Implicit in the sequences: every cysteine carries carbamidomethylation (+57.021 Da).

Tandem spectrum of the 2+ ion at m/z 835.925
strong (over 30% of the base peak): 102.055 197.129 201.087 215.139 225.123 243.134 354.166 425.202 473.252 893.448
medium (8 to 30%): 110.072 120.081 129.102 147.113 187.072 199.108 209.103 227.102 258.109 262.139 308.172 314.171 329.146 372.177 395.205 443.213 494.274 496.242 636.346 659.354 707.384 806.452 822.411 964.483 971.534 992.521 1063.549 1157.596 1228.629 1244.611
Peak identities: 215.139 a2 | 354.166 b3-H2O | 201.087 int. EA | 243.134 b2 | 225.123 b2-H2O | 473.252 y4 | 425.202 b4-H2O | 102.055 a1 | 1157.596 y11 | 308.172 int. VHA | 209.103 int. HA | 372.177 b3 | 258.109 int. AGE | 395.205 int. SVHA | 120.081 immonium F | 971.534 y9 | 1228.629 y12 | 496.242 b5-H2O | 110.072 immonium H | 443.213 b4 | 314.171 int. IEA | 329.146 int. EAAG | 187.072 int. GE | 659.354 y6
Leading candidate: EIEAAGEALQSVHAVF
Estimated probability: 0.90
Modified residues: none | Monoisotopic mass: 1669.8312 Da | Share of listed intensity explained: 69% | Bonds covered: 7 of 15 | From protein: Spondin-2 (SPON2, Q9BUD6) | Protein's organism: Homo sapiens

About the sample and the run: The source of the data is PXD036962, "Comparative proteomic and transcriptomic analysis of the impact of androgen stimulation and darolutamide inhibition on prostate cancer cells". In terms of species, the sample is from Homo sapiens. Conditions of this sample: strain: VCaP; material: prostate cancer cell line. Protease used: trypsin. Spectra from Q Exactive Plus, fragmentation method HCD.